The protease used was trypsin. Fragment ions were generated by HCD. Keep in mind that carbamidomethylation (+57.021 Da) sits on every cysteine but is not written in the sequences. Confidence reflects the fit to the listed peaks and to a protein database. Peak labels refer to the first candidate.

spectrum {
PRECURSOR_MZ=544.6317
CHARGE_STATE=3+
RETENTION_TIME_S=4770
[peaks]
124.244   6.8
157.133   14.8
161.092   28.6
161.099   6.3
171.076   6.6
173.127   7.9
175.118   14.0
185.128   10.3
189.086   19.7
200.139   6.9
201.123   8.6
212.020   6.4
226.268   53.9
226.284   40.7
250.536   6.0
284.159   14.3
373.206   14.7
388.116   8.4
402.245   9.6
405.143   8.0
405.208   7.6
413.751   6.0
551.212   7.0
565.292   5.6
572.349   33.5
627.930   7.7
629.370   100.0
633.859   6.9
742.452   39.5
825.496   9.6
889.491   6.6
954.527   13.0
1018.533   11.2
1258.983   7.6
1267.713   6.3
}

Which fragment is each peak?
- y6, 629.370
- y7, 742.452
- y5, 572.349
- a2, 161.092
- b2, 189.086
- int(LA-CO), 157.133
- b4, 373.206
- b3-H2O, 284.159
- y1, 175.118
- y9-CH4SO, 954.527
- y9, 1018.533
- int(LA), 185.128
- y8-CH4SO, 825.496
- y3, 402.245
- int(SL), 201.123
- int(QEM[Oxidation]), 405.143
- int(SL-CO), 173.127
- y8, 889.491
- b2-H2O, 171.076

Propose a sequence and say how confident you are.
* TSLALQEM[Oxidation]IGGLQVR - 99%

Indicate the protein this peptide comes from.
Uncharacterized protein (CHLRE_11g468050v5, A0A2K3D836, Chlamydomonas reinhardtii), residues 271 to 285.

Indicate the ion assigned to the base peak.
m/z 629.370 is y6: the last 6 residues (GGLQVR), charge 1+.